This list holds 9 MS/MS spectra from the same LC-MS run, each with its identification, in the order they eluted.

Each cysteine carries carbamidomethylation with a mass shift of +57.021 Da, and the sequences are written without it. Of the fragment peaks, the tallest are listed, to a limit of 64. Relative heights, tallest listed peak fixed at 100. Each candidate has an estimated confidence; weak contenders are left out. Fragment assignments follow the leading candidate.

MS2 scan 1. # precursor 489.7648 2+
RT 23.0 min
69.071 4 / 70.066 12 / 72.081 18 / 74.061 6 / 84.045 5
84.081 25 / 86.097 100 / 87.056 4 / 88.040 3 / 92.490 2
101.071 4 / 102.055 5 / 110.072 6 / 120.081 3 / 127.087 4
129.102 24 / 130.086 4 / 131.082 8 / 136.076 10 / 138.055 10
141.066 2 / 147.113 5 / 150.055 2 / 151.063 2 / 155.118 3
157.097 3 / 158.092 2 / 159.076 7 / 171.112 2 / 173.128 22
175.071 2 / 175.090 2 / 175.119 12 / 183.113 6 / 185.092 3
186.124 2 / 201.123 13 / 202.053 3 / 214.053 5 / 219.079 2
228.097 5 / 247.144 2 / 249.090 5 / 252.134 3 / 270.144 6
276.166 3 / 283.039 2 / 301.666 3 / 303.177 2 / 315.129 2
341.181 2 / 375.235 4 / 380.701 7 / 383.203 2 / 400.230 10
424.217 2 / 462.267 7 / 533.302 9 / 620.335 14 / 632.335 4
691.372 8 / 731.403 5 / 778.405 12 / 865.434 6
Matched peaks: 86.097 Imm-L/I; 131.082 int. SA-CO; 141.066 int. SA-H2O; 158.092 y1-NH3+; 159.076 int. SA; 173.128 a2+; 175.071 int. SS; 175.119 y1+; 183.113 b2-H2O+; 201.123 b2+; 270.144 b3-H2O+; 301.666 y6-H2O++; 341.181 b4-H2O+; 375.235 y3+; 380.701 y8-H2O++; 424.217 y9-H2O++; 462.267 y4+; 533.302 y5+; 620.335 y6+; 691.372 y7+; 778.405 y8+; 865.434 y9+
Possible peptides:
1. ISSASASSLR [0.99]
Precursor error: +0.9 ppm
Share of listed intensity explained: 53%
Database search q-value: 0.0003
Source protein: Keratin 18b (LOC115584132, A0A671XAV3)
Position in protein: 41-50
Organism: Sparus aurata
Neutral mass: 977.515 Da

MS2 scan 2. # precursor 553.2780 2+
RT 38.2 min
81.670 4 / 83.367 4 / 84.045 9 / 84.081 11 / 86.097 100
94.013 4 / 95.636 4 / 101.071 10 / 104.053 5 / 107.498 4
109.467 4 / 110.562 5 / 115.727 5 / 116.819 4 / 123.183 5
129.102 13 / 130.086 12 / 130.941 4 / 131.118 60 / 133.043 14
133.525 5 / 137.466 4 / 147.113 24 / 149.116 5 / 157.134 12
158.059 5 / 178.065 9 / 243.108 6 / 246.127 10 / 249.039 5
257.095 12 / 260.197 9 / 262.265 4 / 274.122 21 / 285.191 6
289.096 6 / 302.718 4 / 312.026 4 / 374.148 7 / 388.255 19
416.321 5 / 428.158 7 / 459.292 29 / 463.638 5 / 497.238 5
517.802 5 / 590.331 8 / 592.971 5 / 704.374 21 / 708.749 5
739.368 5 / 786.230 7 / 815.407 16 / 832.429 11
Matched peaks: 84.045 Imm-Q-NH3; 84.081 Imm-K-NH3; 86.097 Imm-L/I; 101.071 Imm-Q; 104.053 Imm-M; 129.102 y1-H2O+; 130.086 y1-NH3+; 133.043 Imm-C(cam); 147.113 y1+; 243.108 int. QN; 246.127 a2+; 260.197 y2+; 274.122 b2+; 289.096 int. CQ; 374.148 int. QNM; 388.255 y4+; 459.292 y5+; 590.331 y6+; 704.374 y7+; 815.407 y8-NH3+; 832.429 y8+
Possible peptides:
1. LCQNMAGALK [0.99]
Precursor error: -0.5 ppm
Share of listed intensity explained: 61%
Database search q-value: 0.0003
Source protein: Catalase (CAT, A0A671V6X8)
Position in protein: 448-457
Organism: Sparus aurata
Neutral mass: 1104.541 Da

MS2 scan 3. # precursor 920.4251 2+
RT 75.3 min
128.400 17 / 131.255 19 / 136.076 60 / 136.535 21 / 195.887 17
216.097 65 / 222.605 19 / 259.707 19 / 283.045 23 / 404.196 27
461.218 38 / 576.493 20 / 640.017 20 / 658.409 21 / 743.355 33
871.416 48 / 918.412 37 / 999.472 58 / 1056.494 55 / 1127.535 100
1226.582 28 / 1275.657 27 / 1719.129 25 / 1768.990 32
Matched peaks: 136.076 Imm-Y; 743.355 y7+; 871.416 y9+; 999.472 y11+; 1056.494 y12+; 1127.535 y13+
Possible peptides:
1. GYYETVAGGAGAGPGWNGR [0.90]
Precursor error: +1.1 ppm
Share of listed intensity explained: 43%
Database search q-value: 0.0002
Source protein: 5-oxoprolinase, ATP-hydrolysing (OPLAH, A0A671WEW8)
Position in protein: 1132-1150
Organism: Sparus aurata
Neutral mass: 1838.836 Da

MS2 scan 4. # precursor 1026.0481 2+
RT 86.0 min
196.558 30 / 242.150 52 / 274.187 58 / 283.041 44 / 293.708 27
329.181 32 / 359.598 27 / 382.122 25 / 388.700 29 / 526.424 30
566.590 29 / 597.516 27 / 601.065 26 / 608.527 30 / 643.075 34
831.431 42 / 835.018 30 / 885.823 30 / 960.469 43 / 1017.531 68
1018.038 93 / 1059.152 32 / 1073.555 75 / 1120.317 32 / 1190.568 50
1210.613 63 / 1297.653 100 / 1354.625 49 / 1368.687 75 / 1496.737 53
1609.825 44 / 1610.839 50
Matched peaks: 242.150 b2+; 329.181 b3+; 831.431 y7+; 960.469 y8+; 1017.531 precursor-NH3++; 1018.038 precursor-NH3++ 13C; 1073.555 y9+; 1210.613 y10+; 1297.653 y11+; 1368.687 y12+; 1496.737 y13+; 1609.825 y14+; 1610.839 y14+ 13C
Possible peptides:
1. QLSLLQASHLESEQALQR [0.99]
Precursor error: +0.5 ppm
Share of listed intensity explained: 55%
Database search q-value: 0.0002
Source protein: Ribosome binding protein 1a (RRBP1, A0A671YV38)
Position in protein: 530-547
Organism: Sparus aurata
Neutral mass: 2050.082 Da

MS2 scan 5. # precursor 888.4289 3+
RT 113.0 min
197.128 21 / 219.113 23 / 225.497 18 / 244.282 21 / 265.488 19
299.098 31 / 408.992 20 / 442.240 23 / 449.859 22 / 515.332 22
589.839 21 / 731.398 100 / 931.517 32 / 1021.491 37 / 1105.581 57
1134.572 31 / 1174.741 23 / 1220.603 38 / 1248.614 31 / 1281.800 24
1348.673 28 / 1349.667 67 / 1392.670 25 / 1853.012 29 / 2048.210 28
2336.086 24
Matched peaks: 299.098 b3-H2O+; 515.332 y4+; 731.398 y6+; 931.517 y8+; 1105.581 y10+; 1220.603 y11+; 1348.673 y12+
Possible peptides:
1. NDSLQATLDQTQQDSSSLSELQVR [0.90]
Precursor error: -1.2 ppm
Share of listed intensity explained: 38%
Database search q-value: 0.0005
Source protein: Ribosome binding protein 1a (RRBP1, A0A671YV38)
Position in protein: 563-586
Organism: Sparus aurata
Neutral mass: 2662.265 Da

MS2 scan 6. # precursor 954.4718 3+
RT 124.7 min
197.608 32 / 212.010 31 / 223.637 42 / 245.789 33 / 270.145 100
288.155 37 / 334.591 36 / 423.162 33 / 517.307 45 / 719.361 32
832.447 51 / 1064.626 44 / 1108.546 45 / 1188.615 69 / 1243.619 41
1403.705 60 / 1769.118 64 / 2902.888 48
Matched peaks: 270.145 b3-H2O+; 288.155 b3+; 517.307 y4+; 719.361 y6+; 832.447 y7+; 1108.546 y20++; 1188.615 y10+; 1403.705 y12+
Possible peptides:
1. TSVMQVTASLDSTHSQLQDLSDQLTR [0.90]
Precursor error: +2.2 ppm
Share of listed intensity explained: 52%
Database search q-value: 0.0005
Source protein: Desmoplakin (DSP, A0A671Y523)
Position in protein: 1093-1118
Organism: Sparus aurata
Neutral mass: 2860.394 Da

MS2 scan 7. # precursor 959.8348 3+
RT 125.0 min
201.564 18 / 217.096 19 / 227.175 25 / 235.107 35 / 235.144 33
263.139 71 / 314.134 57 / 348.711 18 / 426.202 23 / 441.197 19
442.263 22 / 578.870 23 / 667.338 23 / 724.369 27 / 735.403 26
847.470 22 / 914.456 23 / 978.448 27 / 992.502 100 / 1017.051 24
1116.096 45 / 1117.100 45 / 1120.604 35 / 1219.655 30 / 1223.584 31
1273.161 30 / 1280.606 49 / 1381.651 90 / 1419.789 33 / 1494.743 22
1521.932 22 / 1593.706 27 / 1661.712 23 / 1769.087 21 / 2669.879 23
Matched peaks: 217.096 b2-H2O+; 235.107 b2+; 314.134 int. PTD; 667.338 y5+; 992.502 y8+; 1017.051 y18++; 1116.096 y20++; 1120.604 y9+; 1219.655 y10+; 1419.789 y12+
Possible peptides:
1. FSVPTDPTTNEGLVTVVKPIDYEISR [0.90]
Precursor error: +0.6 ppm
Share of listed intensity explained: 35%
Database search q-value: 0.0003
Source protein: Cadherin 2 (CDH2, A0A671YL04)
Position in protein: 438-463
Organism: Sparus aurata
Neutral mass: 2876.483 Da

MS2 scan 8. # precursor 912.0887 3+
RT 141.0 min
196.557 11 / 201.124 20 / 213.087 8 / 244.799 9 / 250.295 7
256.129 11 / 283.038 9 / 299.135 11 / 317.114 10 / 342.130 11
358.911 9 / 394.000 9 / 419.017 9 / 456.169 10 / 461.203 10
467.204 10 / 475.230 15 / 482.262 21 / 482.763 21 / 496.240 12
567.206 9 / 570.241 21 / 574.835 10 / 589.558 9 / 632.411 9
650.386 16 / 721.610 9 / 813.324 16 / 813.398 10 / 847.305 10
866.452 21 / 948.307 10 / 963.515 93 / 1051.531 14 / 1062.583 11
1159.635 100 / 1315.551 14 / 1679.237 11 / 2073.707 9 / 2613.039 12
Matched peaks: 213.087 int. PD; 299.135 b4-H2O+; 342.130 int. PDE; 461.203 int. PSEF; 482.262 y9++; 482.763 y9++ 13C; 570.241 int. PDELD; 650.386 y6+; 963.515 y9+; 1062.583 y10+; 1159.635 y11+; 1315.551 b12+
Possible peptides:
1. AASSWPDELDENMEPVPSEFIGSVK [0.90]
Precursor error: -1.4 ppm
Share of listed intensity explained: 52%
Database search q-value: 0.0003
Source protein: UDP-N-acetylglucosamine pyrophosphorylase 1, like 1 (UAP1L1, A0A671YFM0)
Position in protein: 56-80
Organism: Sparus aurata
Neutral mass: 2733.244 Da

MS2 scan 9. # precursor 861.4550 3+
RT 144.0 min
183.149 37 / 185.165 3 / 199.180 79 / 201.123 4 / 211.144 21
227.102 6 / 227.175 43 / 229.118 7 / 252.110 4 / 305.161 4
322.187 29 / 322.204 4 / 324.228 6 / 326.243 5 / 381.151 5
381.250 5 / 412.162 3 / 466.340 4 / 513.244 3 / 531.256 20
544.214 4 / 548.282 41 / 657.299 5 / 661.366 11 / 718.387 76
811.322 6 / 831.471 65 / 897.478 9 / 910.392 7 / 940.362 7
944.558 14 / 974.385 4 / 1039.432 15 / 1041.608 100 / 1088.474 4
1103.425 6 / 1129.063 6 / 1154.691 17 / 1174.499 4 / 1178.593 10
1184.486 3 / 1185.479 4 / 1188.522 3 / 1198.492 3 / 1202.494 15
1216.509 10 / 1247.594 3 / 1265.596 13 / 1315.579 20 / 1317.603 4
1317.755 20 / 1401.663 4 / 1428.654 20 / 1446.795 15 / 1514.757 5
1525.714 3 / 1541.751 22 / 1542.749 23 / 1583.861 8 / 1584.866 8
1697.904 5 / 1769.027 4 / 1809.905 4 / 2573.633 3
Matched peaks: 183.149 int. LP-CO; 199.180 a2+; 201.123 int. SL; 211.144 int. LP; 227.102 int. PE; 227.175 b2+; 229.118 int. VE; 252.110 int. NH; 305.161 y2-NH3+; 322.187 y2+; 324.228 int. LPI; 326.243 b3+; 381.151 int. NHE; 381.250 int. PILG; 531.256 y4-NH3+; 544.214 int. NHEY; 548.282 y4+; 661.366 y5+; 718.387 y6+; 831.471 y7+; 897.478 y15-NH3++; 944.558 y8+; 1041.608 y9+; 1129.063 y19++; 1154.691 y10+; 1178.593 y20++; 1247.594 b11-H2O+; 1265.596 b11+; 1317.755 y11+; 1428.654 b12+; 1446.795 y12+; 1541.751 b13+; 1542.749 b13+ 13C; 1583.861 y13+; 1584.866 y13+ 13C; 1697.904 y14+
Possible peptides:
1. LIVEDDSLNHEYLPILGLPEFR [0.99]
Precursor error: +0.1 ppm
Share of listed intensity explained: 82%
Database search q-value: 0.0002
Source protein: Aspartate aminotransferase (GOT1, A0A671WT87)
Position in protein: 61-82
Organism: Sparus aurata
Neutral mass: 2581.343 Da

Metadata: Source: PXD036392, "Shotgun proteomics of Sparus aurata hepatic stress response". The sample derives from Sparus aurata. Conditions of this sample: material: liver; trial: hypoxia; time: 48 h. Digestion: trypsin. Mass spectrometer used: Q Exactive.